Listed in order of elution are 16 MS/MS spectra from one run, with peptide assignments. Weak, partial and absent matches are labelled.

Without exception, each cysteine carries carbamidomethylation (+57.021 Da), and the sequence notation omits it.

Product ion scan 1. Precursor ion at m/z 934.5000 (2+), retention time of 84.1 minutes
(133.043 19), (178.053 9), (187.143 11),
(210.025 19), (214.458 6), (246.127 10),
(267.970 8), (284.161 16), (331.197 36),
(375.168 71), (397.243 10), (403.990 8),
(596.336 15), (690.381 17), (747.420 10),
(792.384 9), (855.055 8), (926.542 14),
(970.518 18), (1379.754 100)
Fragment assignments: y3 at 331.197, y8 at 926.542, y12 at 1379.754, y12(2+) at 690.381, b3 at 375.168, a2 at 187.143, int(PKQEL) at 596.336, imm C(cam) at 133.043
Rank 1: TLCIPLDQPKQELPSK as its M+1 isotope
How sure: 90%
PTMs: only the fixed ones
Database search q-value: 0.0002

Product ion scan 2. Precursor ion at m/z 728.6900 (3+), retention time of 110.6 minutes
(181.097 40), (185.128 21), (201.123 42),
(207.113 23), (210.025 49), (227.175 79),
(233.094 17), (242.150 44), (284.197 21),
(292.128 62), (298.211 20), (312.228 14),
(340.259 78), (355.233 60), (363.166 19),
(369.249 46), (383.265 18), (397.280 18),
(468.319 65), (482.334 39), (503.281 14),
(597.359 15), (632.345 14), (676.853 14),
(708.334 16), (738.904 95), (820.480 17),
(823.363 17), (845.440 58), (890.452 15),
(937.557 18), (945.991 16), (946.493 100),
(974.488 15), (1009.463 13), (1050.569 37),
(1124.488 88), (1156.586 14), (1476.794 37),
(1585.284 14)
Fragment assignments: y4 at 503.281, y7 at 845.440, b6 at 708.334, b7 at 823.363, b9 at 1009.463, b10 at 1124.488, y10-H2O at 1156.586
Rank 1: KYGMEVDSVDLTDVQNLEK as its M+1 isotope
How sure: 90%
PTMs: none
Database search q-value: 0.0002

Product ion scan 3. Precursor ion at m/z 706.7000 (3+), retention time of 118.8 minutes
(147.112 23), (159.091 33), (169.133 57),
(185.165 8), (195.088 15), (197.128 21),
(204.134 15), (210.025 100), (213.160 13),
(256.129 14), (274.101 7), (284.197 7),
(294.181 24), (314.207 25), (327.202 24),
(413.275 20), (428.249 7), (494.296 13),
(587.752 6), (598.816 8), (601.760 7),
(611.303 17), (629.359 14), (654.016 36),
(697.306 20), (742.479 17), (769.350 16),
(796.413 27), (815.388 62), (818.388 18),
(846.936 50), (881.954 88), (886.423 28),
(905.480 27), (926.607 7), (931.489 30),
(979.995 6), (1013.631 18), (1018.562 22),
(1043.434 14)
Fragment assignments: y1 at 147.112, y2 at 294.181, y3(2+) at 204.134, y4 at 494.296, y7 at 905.480, y8 at 1018.562, y15(2+) at 881.954, y16(2+) at 931.489, b3 at 256.129
Rank 1: TGPVATSNDQKLTFYSLFK as its M+1 isotope
How sure: 85%
PTMs: none
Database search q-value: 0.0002

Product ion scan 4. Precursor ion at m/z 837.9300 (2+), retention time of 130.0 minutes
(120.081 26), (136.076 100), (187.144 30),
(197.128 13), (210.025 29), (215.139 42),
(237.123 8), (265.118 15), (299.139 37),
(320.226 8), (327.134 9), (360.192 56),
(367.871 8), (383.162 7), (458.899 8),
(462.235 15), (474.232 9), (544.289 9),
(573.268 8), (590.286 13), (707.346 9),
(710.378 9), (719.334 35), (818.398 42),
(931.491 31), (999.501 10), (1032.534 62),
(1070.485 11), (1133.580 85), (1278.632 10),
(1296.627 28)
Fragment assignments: y3 at 462.235, y4 at 590.286, y5 at 719.334, y6 at 818.398, y7 at 931.491, y8 at 1032.534, y9 at 1133.580, y10 at 1296.627, b2 at 215.139, y4-NH3 at 573.268, y10-H2O at 1278.632, b2-H2O at 197.128, b3-H2O at 360.192, a2 at 187.144, int(TY-CO) at 237.123, int(TY) at 265.118, int(YY-CO) at 299.139, int(YY) at 327.134, imm Y at 136.076
Rank 1: ITYYTTLVEQWEK as its M+1 isotope
How sure: 99%
PTMs: none
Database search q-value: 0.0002

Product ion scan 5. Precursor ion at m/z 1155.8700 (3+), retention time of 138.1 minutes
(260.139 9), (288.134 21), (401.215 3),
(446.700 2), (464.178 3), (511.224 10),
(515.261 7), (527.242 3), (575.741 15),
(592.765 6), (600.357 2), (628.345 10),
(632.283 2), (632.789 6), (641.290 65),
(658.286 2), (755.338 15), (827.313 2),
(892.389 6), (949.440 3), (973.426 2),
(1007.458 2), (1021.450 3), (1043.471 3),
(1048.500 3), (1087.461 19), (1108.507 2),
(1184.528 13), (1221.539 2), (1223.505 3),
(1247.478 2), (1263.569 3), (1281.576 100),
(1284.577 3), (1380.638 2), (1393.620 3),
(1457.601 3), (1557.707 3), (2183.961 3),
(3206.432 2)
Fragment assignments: y4 at 527.242, y8 at 973.426, y10 at 1087.461, y11 at 1184.528, y11(2+) at 592.765, y12 at 1281.576, y12(2+) at 641.290, y13 at 1380.638, b2 at 288.134, b3 at 401.215, b4 at 515.261, b5 at 628.345, b18(2+) at 1007.458, y12-H2O at 1263.569, y12-H2O(2+) at 632.283, a2 at 260.139, int(NYDA) at 464.178, y12-H2O(2+) 13C at 632.789
Rank 1: TWLNIYSEEGKGGSVNYDAVPPGGPSFDHEEL as its M+1 isotope
How sure: 70%
Runners-up: TWLNIYSEEGKGGSVN(+0.98)YDAVPPGGPSFDHEEL (20%)
Either deamidation, or the instrument picked a heavier isotope.

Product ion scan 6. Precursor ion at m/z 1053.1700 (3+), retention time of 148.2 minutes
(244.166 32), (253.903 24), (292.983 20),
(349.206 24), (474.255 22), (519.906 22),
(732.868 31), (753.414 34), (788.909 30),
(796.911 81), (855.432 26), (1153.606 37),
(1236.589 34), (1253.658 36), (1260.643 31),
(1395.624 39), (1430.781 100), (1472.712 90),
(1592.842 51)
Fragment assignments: y3 at 349.206, y6 at 753.414, y10 at 1153.606, y14(2+) at 796.911
Rank 1: GDFGIKFNCENGGPAPDQVTDAIYQITTK as its M+1 isotope
How sure: 25%
Runners-up: GDFGIKFNCEN(+0.98)GGPAPDQVTDAIYQITTK (25%)
Either deamidation, or the instrument picked a heavier isotope.

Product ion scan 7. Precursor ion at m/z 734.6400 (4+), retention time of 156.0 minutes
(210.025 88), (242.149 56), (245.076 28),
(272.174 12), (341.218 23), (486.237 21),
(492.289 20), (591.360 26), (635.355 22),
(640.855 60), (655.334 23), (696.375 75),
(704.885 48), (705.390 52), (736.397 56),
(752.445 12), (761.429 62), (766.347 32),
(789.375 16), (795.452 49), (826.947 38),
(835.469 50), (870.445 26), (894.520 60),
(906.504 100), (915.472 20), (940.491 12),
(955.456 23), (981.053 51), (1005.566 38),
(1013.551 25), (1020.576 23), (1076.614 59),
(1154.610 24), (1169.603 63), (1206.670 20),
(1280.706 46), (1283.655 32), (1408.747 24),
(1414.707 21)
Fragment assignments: y6 at 635.355, y7 at 736.397, y8 at 835.469, y9 at 906.504, y10 at 1005.566, y11 at 1076.614, y13 at 1280.706, y13(2+) at 640.855, y14 at 1408.747, y14(2+) at 704.885, y15(2+) at 761.429, y16(2+) at 826.947, b5 at 492.289, b6 at 591.360, b8 at 795.452, b9 at 894.520, y12-NH3 at 1206.670, y14-NH3(2+) at 696.375, int(LQ) at 242.149, int(DE) at 245.076, int(AVAV) at 341.218, y14(2+) 13C at 705.390
Rank 1: VVGVHVFGVGSDEMLQGFAVAVTMGATKK as its M+1 isotope
How sure: 99%
PTMs: none
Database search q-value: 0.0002

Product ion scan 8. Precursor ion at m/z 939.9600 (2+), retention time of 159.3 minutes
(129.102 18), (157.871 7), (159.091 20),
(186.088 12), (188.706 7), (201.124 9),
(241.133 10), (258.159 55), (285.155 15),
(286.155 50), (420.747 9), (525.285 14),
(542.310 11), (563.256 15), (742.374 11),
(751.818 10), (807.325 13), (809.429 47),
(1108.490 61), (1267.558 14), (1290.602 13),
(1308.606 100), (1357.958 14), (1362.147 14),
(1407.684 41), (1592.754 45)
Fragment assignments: y5 at 563.256, y7 at 807.325, y10 at 1108.490, y12 at 1308.606, y13 at 1407.684, y15 at 1592.754, b2 at 286.155, y12-H2O at 1290.602, a2 at 258.159, int(GQ) at 186.088, int(SL) at 201.124, int(VGQ) at 285.155, imm W at 159.091
Rank 1: WVGQVSLSTLEDAMEGR as its M+1 isotope
How sure: 90%
PTMs: none
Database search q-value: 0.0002

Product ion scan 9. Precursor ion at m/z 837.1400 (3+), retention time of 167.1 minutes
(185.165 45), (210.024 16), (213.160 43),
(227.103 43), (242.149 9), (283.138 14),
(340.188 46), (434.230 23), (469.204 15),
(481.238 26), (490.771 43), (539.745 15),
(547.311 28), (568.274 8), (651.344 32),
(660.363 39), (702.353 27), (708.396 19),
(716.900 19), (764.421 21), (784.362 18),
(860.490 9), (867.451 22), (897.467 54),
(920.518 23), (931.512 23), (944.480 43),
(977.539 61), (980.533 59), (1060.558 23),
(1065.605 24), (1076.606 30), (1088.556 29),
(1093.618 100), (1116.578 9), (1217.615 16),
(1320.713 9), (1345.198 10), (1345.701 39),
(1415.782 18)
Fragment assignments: y4 at 481.238, y6 at 651.344, y7 at 764.421, y9 at 920.518, y10 at 977.539, y11 at 1076.606, y14 at 1415.782, y14(2+) at 708.396, b7 at 867.451, b7(2+) at 434.230, b8 at 980.533, b8(2+) at 490.771, b9 at 1093.618, b9(2+) at 547.311, b11(2+) at 660.363, b12(2+) at 716.900, int(LV-CO) at 185.165, int(LV) at 213.160, int(PE) at 227.103, int(LPE) at 340.188
Rank 1: THLRDMIILPELVGGVIGIYNGK as its M+1 isotope
How sure: 90%
PTMs: none
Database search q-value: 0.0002

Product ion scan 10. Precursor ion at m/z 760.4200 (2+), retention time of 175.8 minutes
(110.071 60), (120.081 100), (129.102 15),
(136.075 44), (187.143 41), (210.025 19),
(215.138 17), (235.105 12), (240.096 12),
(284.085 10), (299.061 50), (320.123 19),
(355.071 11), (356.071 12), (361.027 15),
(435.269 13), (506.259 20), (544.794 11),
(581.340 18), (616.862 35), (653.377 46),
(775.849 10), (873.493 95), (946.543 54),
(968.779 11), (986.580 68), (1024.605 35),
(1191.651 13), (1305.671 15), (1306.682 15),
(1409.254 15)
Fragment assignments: y3 at 435.269, y7 at 873.493, y8 at 986.580, y11 at 1305.671, b2 at 215.138, a2 at 187.143, int(N(+0.98)GF) at 320.123, imm F at 120.081, y11 13C at 1306.682
Rank 1: LTN(+0.98)GFLNPLNFLR
How sure: 65%

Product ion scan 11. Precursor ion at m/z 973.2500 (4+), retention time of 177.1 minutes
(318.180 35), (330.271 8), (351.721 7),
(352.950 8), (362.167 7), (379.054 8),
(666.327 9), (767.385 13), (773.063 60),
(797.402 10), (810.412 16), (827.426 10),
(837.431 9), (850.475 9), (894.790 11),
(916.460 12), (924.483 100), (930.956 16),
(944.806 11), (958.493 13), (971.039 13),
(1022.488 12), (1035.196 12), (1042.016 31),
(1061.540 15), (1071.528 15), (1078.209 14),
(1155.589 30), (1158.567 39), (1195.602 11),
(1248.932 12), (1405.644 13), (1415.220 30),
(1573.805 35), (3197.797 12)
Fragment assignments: y7 at 827.426, y8 at 924.483, y9 at 1061.540, y15(2+) at 916.460, y19(2+) at 1158.567, y24(2+) at 1415.220, b3 at 318.180, b15 at 1573.805, y7-NH3 at 810.412
Rank 1: GLFVDKEGTLGLIDDPHHLLSFFEFHPAGYEFLK as its M+1 isotope
How sure: 60%

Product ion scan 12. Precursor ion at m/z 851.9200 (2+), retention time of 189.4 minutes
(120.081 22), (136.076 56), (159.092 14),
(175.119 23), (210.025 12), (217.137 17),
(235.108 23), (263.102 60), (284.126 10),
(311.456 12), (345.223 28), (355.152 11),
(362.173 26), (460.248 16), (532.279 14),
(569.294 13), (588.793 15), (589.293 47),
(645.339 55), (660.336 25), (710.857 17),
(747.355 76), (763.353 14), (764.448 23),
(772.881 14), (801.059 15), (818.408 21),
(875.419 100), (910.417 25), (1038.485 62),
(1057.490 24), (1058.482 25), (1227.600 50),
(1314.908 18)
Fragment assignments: y1 at 175.119, y6 at 763.353, y7 at 910.417, y8 at 1057.490, y10 at 1227.600, b2 at 263.102, b3 at 362.173, b5 at 532.279, a2 at 235.108, imm F at 120.081
Rank 1: DFVLGLFFNNCLSR as its M+1 isotope
How sure: 99%
PTMs: only the fixed ones
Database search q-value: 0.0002

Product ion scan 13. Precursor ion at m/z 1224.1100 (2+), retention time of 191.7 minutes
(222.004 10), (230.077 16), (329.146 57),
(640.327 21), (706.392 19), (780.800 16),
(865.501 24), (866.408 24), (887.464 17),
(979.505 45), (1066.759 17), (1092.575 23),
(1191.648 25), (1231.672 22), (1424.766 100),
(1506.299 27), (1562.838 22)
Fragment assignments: y7 at 706.392, y8 at 866.408, y9 at 979.505, y10 at 1092.575, y11 at 1191.648, b2 at 230.077, b3 at 329.146
Rank 1: NDVFYNAFGNIVLICGFGNIAK as its M+1 isotope
How sure: 40%
Runners-up: NDVFYN(+0.98)AFGNIVLICGFGNIAK (30%); NDVFYNAFGN(+0.98)IVLICGFGNIAK (20%)
Either deamidation, or the instrument picked a heavier isotope.

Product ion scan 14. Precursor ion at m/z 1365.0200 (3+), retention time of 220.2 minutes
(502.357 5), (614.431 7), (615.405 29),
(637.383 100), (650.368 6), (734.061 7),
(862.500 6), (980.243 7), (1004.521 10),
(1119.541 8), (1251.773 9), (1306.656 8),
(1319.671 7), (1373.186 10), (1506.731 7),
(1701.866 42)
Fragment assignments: y10 at 1004.521, y11 at 1119.541, y13 at 1319.671, y16 at 1701.866
Rank 1: DASYAYQLGTAGANLNPSELLQIPVWSLDGNAACASLLK as its M+1 isotope
How sure: 40%
Runners-up: DASYAYQLGTAGANLN(+0.98)PSELLQIPVWSLDGNAACASLLK (10%); DASYAYQLGTAGAN(+0.98)LNPSELLQIPVWSLDGNAACASLLK (5%)
Either deamidation, or the instrument picked a heavier isotope.

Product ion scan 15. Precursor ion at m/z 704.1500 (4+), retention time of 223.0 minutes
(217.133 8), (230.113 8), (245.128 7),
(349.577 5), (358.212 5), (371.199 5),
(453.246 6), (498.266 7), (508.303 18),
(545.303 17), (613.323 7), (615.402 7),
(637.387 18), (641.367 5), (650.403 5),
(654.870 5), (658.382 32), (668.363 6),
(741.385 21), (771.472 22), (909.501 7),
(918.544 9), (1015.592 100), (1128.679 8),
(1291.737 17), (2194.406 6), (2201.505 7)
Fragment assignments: y4 at 545.303, y5 at 658.382, y6 at 771.472, y7 at 918.544, y8 at 1015.592, y8(2+) at 508.303, y9 at 1128.679, y10 at 1291.737, b3 at 230.113, b7 at 613.323, b9 at 741.385, y5-NH3 at 641.367, int(PF-CO) at 217.133, int(PF) at 245.128, int(LPF) at 358.212
Rank 1: SAAAQALGALAVGNLNVYLPFILEQIR as its M+1 isotope
How sure: 80%
Runners-up: SAAAQALGALAVGNLN(+0.98)VYLPFILEQIR (5%)
Either deamidation, or the instrument picked a heavier isotope.

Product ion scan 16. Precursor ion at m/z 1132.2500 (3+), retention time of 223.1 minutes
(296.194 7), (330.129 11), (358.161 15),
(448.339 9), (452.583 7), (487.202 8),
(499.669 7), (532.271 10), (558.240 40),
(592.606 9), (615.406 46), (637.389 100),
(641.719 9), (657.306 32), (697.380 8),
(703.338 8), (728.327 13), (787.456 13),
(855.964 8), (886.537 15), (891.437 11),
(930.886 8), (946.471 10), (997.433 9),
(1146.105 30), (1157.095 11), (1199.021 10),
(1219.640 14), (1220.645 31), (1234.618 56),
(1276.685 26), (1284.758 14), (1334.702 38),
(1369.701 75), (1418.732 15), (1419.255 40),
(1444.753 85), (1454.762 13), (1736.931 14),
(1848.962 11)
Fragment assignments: y5 at 532.271, y8 at 891.437, y11 at 1234.618, y13 at 1444.753, y16 at 1848.962, y20(2+) at 1146.105, y21(2+) at 1219.640, y25(2+) at 1418.732, b3 at 358.161, b4 at 487.202, b5 at 558.240, b6 at 657.306, int(EEA) at 330.129
Rank 1: DLEEAVADLFSQNLIYKPIPVFLMDNEAAK as its M+1 isotope
How sure: 65%
Runners-up: DLEEAVADLFSQN(+0.98)LIYKPIPVFLMDNEAAK (20%); DLEEAVADLFSQ(+0.98)NLIYKPIPVFLMDNEAAK (5%)
Either deamidation, or the instrument picked a heavier isotope.

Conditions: The specimen is from Caenorhabditis elegans. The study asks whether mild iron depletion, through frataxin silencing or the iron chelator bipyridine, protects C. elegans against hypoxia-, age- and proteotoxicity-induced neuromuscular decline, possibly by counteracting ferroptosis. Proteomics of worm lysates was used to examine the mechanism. Sample conditions: material: whole worms; extract: tryptic digest of worm lysate. The digest was prepared with trypsin. The instrument in this experiment was Q Exactive.